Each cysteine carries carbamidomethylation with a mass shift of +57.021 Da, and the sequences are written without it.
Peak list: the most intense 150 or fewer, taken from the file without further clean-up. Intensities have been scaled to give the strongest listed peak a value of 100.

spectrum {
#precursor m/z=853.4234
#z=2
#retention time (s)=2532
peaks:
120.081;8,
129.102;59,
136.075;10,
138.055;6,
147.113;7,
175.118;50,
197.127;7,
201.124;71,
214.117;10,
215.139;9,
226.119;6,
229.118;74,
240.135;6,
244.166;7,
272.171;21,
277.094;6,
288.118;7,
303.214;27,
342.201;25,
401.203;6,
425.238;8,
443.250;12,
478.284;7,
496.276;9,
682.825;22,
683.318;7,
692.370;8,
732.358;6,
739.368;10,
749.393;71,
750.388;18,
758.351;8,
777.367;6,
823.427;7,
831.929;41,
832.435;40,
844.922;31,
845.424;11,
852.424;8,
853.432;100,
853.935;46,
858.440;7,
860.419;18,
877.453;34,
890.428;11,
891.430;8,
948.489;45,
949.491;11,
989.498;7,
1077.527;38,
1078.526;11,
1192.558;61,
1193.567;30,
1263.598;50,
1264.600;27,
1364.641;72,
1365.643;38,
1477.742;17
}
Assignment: DIITADEAQGPYEKR 99%
Chemical formula: C73H116N20O27 | Calculated mass: 1704.8319 Da | Share of listed intensity explained: 64% | Bonds covered: 11 of 14 | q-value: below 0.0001 | Taxon: Dreissena polymorpha | Neutral mass: 1704.832 Da | Order taken from the database: D1-I2, P11-E13
Matched peaks:
  136.08 Y immonium
  175.12 y(1)
  197.13 internal IT-18
  201.12 a(2)
  215.14 internal IT
  229.12 b(2)
  288.12 internal TAD
  303.21 y(2)
  342.20 b(3)
  401.20 internal ITAD
  425.24 b(4)-18
  443.25 b(4)
  496.28 b(5)-18
  682.83 y(12)^2+
  692.37 y(5)
  739.37 y(13)^2+
  749.39 y(6)
  758.35 b(7)
  860.42 y(7)-17
  877.45 y(7)
  948.49 y(8)
  949.49 y(8) iso1
  1077.53 y(9)
  1078.53 y(9) iso1
  1192.56 y(10)
  1193.57 y(10) iso1
  1263.60 y(11)
  1264.60 y(11) iso1
  1364.64 y(12)
  1365.64 y(12) iso1
  1477.74 y(13)

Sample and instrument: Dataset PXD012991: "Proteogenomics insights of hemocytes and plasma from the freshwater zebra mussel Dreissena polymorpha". The sample under study is from Dreissena polymorpha. Peptides were generated by digestion with trypsin. Run on Q Exactive.